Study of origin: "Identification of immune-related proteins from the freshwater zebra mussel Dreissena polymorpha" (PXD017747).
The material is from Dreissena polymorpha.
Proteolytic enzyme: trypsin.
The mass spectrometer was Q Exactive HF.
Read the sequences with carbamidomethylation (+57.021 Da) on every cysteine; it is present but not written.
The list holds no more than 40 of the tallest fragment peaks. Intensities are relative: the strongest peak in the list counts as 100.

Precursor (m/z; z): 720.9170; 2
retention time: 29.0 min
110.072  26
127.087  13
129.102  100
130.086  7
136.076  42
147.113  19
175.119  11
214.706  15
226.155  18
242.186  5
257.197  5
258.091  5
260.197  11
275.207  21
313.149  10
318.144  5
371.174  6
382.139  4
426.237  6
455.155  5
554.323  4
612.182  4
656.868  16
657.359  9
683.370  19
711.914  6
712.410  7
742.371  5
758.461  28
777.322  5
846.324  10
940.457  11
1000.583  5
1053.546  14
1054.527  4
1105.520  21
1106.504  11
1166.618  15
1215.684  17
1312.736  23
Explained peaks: y1 (147.113) | y2 (275.207) | y6 (758.461) | y8 (1000.583) | y11 (1215.684) | y12 (1312.736) | y12^2 (656.868) | b2 (226.155) | b6 (554.323) | b7 (683.370) | b9 (940.457) | b10 (1053.546) | b11 (1166.618) | y1-18 (129.102) | y1-17 (130.086) | y2-18 (257.197) | p-18^2 (711.914) | p-17^2 (712.410) | int LK (242.186) | int PC (258.091) | int PSGA (313.149) | int PCI (371.174) | int PSGAI (426.237)
Suggested sequence: KPSGAIEPCILKK (prob. 0.99)
Theoretical neutral mass: 1439.8170 Da
Mass error: +1.7 ppm
Share of listed intensity explained: 64%
Organism: Dreissena polymorpha
Order taken from the database: S3-A5, P8-C9